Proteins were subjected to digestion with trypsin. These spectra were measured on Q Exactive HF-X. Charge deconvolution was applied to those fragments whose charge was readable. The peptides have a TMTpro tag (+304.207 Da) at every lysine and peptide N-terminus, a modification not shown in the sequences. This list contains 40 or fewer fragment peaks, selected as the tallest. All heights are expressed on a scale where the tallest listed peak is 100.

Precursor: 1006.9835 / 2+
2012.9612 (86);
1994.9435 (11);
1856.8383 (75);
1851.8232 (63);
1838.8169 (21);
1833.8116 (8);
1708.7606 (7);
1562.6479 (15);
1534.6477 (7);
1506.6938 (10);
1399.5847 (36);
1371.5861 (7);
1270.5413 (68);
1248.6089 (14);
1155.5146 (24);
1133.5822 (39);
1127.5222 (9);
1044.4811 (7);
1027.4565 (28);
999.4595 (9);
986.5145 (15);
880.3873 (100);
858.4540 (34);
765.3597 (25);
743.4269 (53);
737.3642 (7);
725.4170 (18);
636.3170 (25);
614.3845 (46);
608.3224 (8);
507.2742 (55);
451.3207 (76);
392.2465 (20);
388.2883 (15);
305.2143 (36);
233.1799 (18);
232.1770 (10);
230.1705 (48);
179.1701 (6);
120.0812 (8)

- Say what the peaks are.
  451.3207	y_1+
614.3845	y_2+
743.4269	y_3+
858.4540	y_4+
986.5145	y_5+
1133.5822	y_6+
1248.6089	y_7+
1506.6938	y_9+
392.2465	b_1+
507.2742	b_2+
636.3170	b_3+
765.3597	b_4+
880.3873	b_5+
1027.4565	b_6+
1155.5146	b_7+
1270.5413	b_8+
1399.5847	b_9+
1562.6479	b_10+
725.4170	y_3-H2O+
608.3224	a_3+
737.3642	a_4+
999.4595	a_6+
1127.5222	a_7+
1371.5861	a_9+
1534.6477	a_10+
2012.9612	p+
120.0812	immonium F
305.2143	cleaved tag

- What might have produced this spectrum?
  {"SDEEDFQDEYK": 0.99}

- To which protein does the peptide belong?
  Sarcoplasmic reticulum histidine-rich calcium-binding protein (HRC, P23327), residues 401 to 411.

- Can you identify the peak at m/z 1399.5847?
  Ion: b_9+. m/z: 1399.5847. Corresponds to the first 9 residues (SDEEDFQDE), charge 1+.